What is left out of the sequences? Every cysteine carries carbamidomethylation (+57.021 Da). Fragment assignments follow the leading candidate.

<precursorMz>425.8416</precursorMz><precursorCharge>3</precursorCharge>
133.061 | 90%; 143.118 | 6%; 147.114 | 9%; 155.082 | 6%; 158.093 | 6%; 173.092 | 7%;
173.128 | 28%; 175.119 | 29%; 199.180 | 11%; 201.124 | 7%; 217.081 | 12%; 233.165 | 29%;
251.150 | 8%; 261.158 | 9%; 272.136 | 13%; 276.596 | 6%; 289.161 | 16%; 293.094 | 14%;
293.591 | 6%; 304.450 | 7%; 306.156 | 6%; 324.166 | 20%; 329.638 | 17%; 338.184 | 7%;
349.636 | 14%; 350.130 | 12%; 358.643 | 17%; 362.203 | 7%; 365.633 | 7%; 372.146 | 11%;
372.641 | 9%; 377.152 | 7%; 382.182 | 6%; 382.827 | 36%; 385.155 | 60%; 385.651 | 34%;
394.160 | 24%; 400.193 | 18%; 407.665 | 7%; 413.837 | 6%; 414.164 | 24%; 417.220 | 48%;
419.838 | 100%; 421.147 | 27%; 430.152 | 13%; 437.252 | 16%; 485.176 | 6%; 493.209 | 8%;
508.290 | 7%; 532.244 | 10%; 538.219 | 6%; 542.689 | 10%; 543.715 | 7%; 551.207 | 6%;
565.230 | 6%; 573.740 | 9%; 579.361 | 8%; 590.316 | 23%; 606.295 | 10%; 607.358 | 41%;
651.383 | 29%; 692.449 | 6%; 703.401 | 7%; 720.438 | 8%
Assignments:
175.119,y1 +R
289.161,y2 +N
417.220,y3 +Q
407.665,y6(2+) +MID[Cation:Ca]
538.219,y8(2+) +FN
573.740,y9(2+) +A
382.827,y9(3+)
158.093,y1-NH3
272.136,y2-NH3
400.193,y3-NH3
276.596,y4-H2O(2+)
565.230,y9-NH3(2+)
173.092,a2
419.838,precursor-H2O(3+)
Peptide call: EAFNMIDQNR, carrying a calcium ion in place of two protons (+37.947 Da) at an undetermined site (prob. 90%)
Precursor neutral mass: 1274.503 Da

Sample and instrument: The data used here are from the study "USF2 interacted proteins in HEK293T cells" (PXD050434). Origin (species): Homo sapiens. The sample: strain: HEK293T; material: cells; genotype: overexpression of GFP-USF2; treatment: GFP-Trap pull-down (bait GFP-USF2); extract: GFP-Trap eluate. Proteolytic enzyme: trypsin. Instrument: Orbitrap Exploris 240 (fragmentation by HCD).